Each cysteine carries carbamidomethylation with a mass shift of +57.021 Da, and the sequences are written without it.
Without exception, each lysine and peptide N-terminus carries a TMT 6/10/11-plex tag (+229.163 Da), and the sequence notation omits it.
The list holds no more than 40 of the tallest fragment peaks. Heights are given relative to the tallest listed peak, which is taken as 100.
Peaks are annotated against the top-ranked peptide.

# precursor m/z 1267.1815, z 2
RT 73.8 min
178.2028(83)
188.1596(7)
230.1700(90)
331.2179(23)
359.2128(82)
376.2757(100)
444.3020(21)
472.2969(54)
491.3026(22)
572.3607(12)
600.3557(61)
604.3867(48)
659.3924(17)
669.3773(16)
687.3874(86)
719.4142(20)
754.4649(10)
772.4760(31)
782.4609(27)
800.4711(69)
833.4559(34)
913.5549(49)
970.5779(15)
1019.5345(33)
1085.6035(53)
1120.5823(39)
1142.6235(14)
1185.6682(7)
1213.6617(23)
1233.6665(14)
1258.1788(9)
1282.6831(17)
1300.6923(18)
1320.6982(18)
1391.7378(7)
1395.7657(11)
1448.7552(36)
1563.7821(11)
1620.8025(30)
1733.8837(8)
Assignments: 230.1700 whole tag, 331.2179 a1, 359.2128 b1, 376.2757 y1, 444.3020 a2, 472.2969 b2, 491.3026 y2, 572.3607 a3, 600.3557 b3, 604.3867 y3, 659.3924 a4, 669.3773 b4-H2O, 687.3874 b4, 719.4142 y4, 772.4760 a5, 782.4609 b5-H2O, 800.4711 b5, 833.4559 y5, 913.5549 b6, 970.5779 b7, 1019.5345 y6, 1085.6035 b8, 1120.5823 y7, 1142.6235 b9, 1185.6682 a10, 1213.6617 b10, 1233.6665 y8, 1258.1788 precursor-H2O 2+, 1282.6831 b11-H2O, 1300.6923 b11, 1320.6982 y9, 1391.7378 y10, 1395.7657 b12-H2O, 1448.7552 y11, 1563.7821 y12, 1620.8025 y13, 1733.8837 y14
ID: EIQSLLGDGASITWNDLDK (0.99)
Molecular formula: C106[13C]8H183N25[15N]2O37; Calculated mass: 2532.3477 Da; Explained intensity: 92%; Cleavages seen: 18 of 18; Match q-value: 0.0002

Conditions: Derived from Mus musculus. Experimental condition: run type: fraction series; material: liver; genotype: Hlcs floxed; time: 24 h fasted; tmt mix: eGFP-injected control and iCre-injected Hlcs liver knockout; fraction: 6. Digest: trypsin. Recorded with HCD fragmentation (instrument: Orbitrap Fusion Lumos).